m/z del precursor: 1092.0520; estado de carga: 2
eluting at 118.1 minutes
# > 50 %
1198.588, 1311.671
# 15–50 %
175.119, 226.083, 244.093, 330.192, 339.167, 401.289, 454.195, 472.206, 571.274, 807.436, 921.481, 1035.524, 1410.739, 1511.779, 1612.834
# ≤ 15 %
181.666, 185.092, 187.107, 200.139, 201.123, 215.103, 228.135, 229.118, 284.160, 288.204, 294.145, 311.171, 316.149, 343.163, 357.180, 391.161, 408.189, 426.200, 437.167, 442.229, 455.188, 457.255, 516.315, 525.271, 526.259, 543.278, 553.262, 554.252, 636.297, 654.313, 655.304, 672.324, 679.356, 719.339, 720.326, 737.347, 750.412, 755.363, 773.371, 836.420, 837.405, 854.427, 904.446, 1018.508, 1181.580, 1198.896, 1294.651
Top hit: ENLDVTTVIYNNGAYDILR
Conf.: 0.99
Alternatives: none in contention
PTMs: none
Formula: C96H151N25O33
Theoretical neutral mass: 2182.0906 Da
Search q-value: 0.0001
Protein: Putative acetolactate synthase large subunit IlvX (ilvX, O53554)
Position in protein: 423-441
Stretches of unproven order: E1-N2, A14-Y15
Interpreted peaks:
  175.119 y1
  187.107 internal DV-CO
  200.139 internal NL-CO
  201.123 internal VT
  215.103 internal DV
  226.083 b2-H2O
  228.135 internal NL
  229.118 internal LD
  244.093 b2
  288.204 y2
  316.149 internal DVT
  339.167 b3-H2O
  343.163 internal NLD
  357.180 b3
  401.289 y3
  442.229 internal NLDV
  454.195 b4-H2O
  472.206 b4
  516.315 y4
  543.278 a5
  553.262 b5-H2O
  554.252 b5-NH3
  571.274 b5
  654.313 b6-H2O
  672.324 b6
  750.412 y6
  755.363 b7-H2O
  773.371 b7
  807.436 y7
  854.427 b8-H2O
  904.446 y8-NH3
  921.481 y8
  1035.524 y9
  1198.588 y10
  1294.651 y11-NH3
  1311.671 y11
  1410.739 y12
  1511.779 y13
  1612.834 y14

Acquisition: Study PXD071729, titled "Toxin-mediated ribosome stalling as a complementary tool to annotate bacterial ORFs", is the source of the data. Sample organism: Mycobacterium tuberculosis H37Rv. For digestion, trypsin was used. The instrument was Orbitrap Eclipse.